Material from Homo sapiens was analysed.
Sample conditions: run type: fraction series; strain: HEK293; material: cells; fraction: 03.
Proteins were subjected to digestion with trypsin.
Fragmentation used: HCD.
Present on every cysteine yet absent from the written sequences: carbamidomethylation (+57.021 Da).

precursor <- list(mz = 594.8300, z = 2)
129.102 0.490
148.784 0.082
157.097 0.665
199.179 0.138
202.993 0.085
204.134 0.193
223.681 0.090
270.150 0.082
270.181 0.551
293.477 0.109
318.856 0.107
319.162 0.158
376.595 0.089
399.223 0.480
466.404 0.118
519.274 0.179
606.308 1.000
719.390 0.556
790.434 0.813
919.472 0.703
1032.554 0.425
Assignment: (+43.01)-LLEAISSLDGK [very strong]
Mods: carbamylation on the N-terminus
Theoretical neutral mass: 1187.6398 Da
Precursor mass error: +4.8 ppm
Share of listed intensity explained: 87%
Taxon: Homo sapiens
Order taken from the database: S7-L8, G10-K11
Peak annotations:
129.102 0.490 [a1]
148.784 0.082 [none]
157.097 0.665 [b1]
199.179 0.138 [none]
202.993 0.085 [none]
204.134 0.193 [y2]
223.681 0.090 [none]
270.150 0.082 [none]
270.181 0.551 [b2]
293.477 0.109 [none]
318.856 0.107 [none]
319.162 0.158 [y3]
376.595 0.089 [none]
399.223 0.480 [b3]
466.404 0.118 [none]
519.274 0.179 [y5]
606.308 1.000 [y6]
719.390 0.556 [y7]
790.434 0.813 [y8]
919.472 0.703 [y9]
1032.554 0.425 [y10]